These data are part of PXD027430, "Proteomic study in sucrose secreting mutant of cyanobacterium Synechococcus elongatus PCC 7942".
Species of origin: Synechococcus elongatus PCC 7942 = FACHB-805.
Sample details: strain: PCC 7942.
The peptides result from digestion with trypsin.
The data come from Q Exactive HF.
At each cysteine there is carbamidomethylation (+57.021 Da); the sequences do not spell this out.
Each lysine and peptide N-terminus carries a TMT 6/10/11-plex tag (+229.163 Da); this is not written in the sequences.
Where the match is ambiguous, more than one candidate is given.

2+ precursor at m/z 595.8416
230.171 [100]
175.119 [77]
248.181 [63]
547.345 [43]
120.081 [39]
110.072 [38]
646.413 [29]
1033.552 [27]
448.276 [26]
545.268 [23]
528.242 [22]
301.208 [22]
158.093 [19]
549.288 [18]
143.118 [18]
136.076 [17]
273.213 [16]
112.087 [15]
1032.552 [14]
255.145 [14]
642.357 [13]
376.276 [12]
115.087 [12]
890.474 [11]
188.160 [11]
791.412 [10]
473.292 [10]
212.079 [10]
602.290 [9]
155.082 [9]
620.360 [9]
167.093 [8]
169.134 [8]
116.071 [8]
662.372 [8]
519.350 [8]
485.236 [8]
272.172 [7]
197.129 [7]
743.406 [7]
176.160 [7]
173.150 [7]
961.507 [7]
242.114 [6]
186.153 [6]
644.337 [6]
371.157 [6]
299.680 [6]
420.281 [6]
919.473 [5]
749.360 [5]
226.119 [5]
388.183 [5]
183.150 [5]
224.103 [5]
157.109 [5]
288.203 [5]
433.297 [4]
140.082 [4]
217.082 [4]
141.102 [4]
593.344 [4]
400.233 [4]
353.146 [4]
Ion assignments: y1 = 175.119; y5 = 545.268; y6 = 644.337; y7 = 743.406; y8 = 890.474; b1 = 301.208; b2 = 448.276; b3 = 547.345; b4 = 646.413; y1-H2O = 157.109; y1-NH3 = 158.093; y5-NH3 = 528.242; a1 = 273.213; a2 = 420.281; a3 = 519.350; internal-PGS-H2O = 224.103; internal-PGS = 242.114; internal-PGSE = 371.157; immonium R-NH3 = 112.087; immonium F = 120.081; tag ion = 230.171
Proposed sequence: AFVVPGSER
How sure: 0.99
Next best: none in contention
Chemical formula: C51[13C]4H88N13[15N]O15
Mass error: +2.4 ppm
Share of listed intensity explained: 51%
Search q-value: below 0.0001
Organism: Synechococcus elongatus
Measured neutral mass: 1189.669 Da
Stretches of unproven order: P5-E8
Looks chimeric with: FGDLEQPR (2+, m/z 595.82): y2 = 272.172; y3 = 400.233; b3 = 549.288; y5 = 642.357; b4 = 662.372; b5 = 791.412; b6 = 919.473